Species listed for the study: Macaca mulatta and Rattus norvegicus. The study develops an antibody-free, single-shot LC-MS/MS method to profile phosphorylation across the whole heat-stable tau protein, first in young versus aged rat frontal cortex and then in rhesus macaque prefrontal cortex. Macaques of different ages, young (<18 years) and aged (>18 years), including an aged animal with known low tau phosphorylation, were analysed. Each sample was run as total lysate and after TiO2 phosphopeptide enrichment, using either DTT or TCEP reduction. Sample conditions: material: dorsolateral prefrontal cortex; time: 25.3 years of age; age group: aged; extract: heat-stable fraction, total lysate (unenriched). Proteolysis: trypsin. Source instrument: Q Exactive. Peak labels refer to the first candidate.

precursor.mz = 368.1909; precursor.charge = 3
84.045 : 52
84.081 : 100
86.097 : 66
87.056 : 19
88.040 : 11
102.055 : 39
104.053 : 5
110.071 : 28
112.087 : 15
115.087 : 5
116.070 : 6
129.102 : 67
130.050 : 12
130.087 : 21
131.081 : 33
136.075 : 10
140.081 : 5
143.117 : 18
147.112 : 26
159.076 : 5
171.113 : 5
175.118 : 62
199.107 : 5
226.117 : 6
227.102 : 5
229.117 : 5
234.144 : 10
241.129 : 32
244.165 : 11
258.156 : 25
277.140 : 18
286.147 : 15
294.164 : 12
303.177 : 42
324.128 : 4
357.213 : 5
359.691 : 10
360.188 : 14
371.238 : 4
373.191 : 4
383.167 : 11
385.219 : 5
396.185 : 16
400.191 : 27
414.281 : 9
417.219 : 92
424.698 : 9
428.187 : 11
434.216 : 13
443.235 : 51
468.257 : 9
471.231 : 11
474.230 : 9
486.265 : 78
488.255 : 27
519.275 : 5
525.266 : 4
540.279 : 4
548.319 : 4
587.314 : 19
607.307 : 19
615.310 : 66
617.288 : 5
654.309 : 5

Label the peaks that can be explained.
175.118 is y1, 303.177 is y2, 417.219 is y3, 488.255 is y4, 258.156 is b2, 371.238 is b3, 486.265 is b4, 615.310 is b5, 286.147 is y2-NH3, 400.191 is y3-NH3, 471.231 is y4-NH3, 241.129 is b2-NH3, 468.257 is b4-H2O, 587.314 is a5, 229.117 is internal-ID, 385.219 is internal-RID, 84.045 is Imm-E-H2O, 86.097 is Imm-L/I, 87.056 is Imm-N, 88.040 is Imm-D, 102.055 is Imm-E, 112.087 is Imm-R-NH3

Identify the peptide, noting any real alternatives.
TRIDEANQR
Certainty: 99%

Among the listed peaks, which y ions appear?
y1, y2, y3 and y4.

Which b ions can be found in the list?
b2, b3, b4 and b5.

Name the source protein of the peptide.
Synaptosomal-associated protein 25 (SNAP25, P60877, Macaca mulatta), residues 190 to 198 (not unique: other genes encoding it, 1).

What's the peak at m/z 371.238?
The peak at m/z 371.238 belongs to b3, i.e. the first 3 residues (TRI), charge 1+.